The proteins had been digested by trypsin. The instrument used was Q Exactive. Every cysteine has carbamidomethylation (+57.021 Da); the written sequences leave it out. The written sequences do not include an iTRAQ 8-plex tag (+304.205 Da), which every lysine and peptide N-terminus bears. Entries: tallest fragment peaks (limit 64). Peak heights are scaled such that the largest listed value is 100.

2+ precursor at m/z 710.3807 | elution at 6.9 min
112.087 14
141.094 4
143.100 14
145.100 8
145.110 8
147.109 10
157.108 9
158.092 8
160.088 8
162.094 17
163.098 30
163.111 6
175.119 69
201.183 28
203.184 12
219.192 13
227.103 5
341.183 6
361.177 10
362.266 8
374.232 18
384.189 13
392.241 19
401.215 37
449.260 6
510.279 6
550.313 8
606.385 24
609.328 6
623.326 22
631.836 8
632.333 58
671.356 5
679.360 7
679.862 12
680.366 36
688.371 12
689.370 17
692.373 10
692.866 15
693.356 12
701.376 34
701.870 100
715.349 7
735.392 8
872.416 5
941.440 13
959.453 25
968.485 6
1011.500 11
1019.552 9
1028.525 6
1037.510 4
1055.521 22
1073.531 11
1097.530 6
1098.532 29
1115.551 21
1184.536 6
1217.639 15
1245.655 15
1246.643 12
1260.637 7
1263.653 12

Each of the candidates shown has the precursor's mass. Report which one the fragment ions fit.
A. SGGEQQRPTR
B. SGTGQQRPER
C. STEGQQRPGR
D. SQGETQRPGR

B. b and y ions with a match: 6 for A, 11 for B, 6 for C and 5 for D.

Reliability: 0.98
Assigned peaks: [(175.119, "y1"), (401.215, "y3"), (1028.525, "y9"), (392.241, "b1"), (449.260, "b2"), (550.313, "b3"), (735.392, "b5"), (1019.552, "b7"), (510.279, "b7++"), (1245.655, "b9"), (623.326, "b9++"), (157.108, "y1-H2O"), (158.092, "y1-NH3"), (384.189, "y3-NH3"), (1011.500, "y9-NH3"), (701.376, "precursor-H2O++"), (701.870, "precursor-NH3++"), (112.087, "immonium R-NH3")]